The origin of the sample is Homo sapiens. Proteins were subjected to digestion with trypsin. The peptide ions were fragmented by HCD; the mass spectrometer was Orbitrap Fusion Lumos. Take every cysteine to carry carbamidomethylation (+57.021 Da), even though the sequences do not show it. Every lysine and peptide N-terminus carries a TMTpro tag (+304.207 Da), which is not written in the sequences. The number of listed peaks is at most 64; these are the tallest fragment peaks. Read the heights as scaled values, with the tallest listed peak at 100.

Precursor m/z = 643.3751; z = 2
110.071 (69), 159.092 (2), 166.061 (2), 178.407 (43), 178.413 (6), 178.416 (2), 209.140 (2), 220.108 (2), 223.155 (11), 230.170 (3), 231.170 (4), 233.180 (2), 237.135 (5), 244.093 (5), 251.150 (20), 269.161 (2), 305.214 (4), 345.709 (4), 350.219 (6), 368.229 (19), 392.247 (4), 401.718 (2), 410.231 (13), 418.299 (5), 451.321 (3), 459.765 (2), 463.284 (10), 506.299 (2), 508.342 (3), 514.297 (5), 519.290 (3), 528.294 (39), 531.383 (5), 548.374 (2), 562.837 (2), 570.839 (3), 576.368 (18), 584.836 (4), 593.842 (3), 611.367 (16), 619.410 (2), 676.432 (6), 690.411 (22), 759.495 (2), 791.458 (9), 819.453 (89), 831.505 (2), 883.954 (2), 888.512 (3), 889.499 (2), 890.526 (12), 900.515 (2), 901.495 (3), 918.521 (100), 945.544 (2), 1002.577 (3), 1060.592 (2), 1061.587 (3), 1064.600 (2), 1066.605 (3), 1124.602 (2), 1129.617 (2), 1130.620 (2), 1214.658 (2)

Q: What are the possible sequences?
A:
1) SALNEVHLV - 0.99

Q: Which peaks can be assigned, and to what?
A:
ion	m/z
y2+	231.170
y3+	368.229
b1+	392.247
b2+	463.284
b3+	576.368
b4+	690.411
b5+	819.453
b6+	918.521
b7++	528.294
b8++	584.836
y3-H2O+	350.219
b6-H2O+	900.515
b6-NH3+	901.495
b7-H2O++	519.290
a3+	548.374
a5+	791.458
a6+	890.526
internal VH-CO	209.140
internal HL-CO	223.155
internal VH	237.135
internal NE	244.093
internal HL	251.150
H immonium	110.071
whole tag	305.214

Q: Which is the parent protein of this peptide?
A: E3 ubiquitin-protein ligase UBR4 (UBR4, Q5T4S7), residues 3046 to 3054.

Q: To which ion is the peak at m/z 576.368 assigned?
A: The peak at m/z 576.368 comes from b3+, that is, the first 3 residues (SAL), charge 1+.

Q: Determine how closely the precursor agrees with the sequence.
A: Taking 643.3754 as the calculated m/z, the error equals -0.5 ppm.

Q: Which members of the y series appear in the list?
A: y2 and y3.